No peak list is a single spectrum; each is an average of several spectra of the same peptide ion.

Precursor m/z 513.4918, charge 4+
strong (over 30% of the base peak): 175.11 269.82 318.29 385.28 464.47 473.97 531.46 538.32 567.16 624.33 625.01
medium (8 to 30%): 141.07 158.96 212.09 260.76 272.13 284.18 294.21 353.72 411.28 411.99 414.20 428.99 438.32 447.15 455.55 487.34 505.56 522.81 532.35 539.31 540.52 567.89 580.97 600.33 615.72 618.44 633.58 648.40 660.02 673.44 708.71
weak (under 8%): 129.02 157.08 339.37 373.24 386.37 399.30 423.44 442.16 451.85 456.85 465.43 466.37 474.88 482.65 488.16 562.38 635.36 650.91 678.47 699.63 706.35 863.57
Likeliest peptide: RHEDPADADAARPPS[+79.9663]PLR, 99%
Modified residues: phosphorylation on S15
Backbone bonds with an ion: 11 of 17
Residues the ladder does not order: R1-H2, A8-D9, R12-S15, P16-L17
Peak labels:
175.11 y1
385.28 y3
451.85 y7++
487.34 y8++
522.81 y9++
615.72 y11++
673.44 y12++
505.56 y14+++
294.21 b2
212.09 b3++
538.32 b4
269.82 b4++
635.36 b5
318.29 b5++
706.35 b6
353.72 b6++
157.08 y1-H2O
648.40 y6-H3PO4
473.97 y9-H3PO4++
624.33 y12-H3PO4++
660.02 y13-H3PO4++
129.02 a1
411.28 b7++ or y11+++
531.46 y10-H3PO4++ or b10-NH3++
708.71 y13++ or y14-H3PO4++
386.37 y3 M+1
539.31 b4 M+1

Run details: The sample was obtained from Zea mays. MS2 fragmentation method: HCD. Fragment masses are of low resolution, good to about 0.5 m/z.